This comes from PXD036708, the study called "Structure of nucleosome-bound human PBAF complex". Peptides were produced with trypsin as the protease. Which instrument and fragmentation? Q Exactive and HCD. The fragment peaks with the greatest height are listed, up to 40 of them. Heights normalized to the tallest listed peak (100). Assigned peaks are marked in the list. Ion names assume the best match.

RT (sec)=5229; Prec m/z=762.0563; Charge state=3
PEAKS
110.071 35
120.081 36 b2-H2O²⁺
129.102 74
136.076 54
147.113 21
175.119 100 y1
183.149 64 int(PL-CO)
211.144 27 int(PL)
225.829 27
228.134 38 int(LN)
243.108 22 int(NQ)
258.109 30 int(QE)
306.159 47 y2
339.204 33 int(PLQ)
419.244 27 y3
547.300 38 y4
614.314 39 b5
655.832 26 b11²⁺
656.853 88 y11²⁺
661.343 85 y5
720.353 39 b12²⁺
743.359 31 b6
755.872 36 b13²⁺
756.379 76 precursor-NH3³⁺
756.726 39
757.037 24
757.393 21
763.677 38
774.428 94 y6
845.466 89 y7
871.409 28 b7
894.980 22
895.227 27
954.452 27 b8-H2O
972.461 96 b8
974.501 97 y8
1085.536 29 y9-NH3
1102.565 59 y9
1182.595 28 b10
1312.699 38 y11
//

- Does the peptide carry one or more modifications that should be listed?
  None to report.

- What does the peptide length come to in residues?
  It has 19 residues.

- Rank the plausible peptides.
  KQEEVEQTPLQEALNQLMR (confidence 0.99)